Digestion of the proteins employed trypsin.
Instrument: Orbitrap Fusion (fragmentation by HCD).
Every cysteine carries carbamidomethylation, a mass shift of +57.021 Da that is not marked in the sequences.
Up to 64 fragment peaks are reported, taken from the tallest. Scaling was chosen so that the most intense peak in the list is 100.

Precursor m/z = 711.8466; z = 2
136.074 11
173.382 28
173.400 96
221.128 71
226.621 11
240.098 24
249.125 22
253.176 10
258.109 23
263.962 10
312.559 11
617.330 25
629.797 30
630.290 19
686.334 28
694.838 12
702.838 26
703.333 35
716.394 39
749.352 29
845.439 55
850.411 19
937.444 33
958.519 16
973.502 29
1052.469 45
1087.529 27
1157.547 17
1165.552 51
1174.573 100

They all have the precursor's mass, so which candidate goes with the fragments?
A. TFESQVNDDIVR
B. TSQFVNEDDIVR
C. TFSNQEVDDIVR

Option C. Counting the matched b and y ions gives 3 for A, 1 for B and 7 for C.

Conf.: confident, 99%
Annotated peaks: y5 617.330 | y6 +V 716.394 | y7 +E 845.439 | y8 +Q 973.502 | y9 +N 1087.529 | y10 +S 1174.573 | b2 +TF 249.125 | y10-NH3 1157.547 | a2 221.128 | prec-H2O++ 702.838 | prec-NH3++ 703.333 | int. QE-H2O 240.098 | int. QE 258.109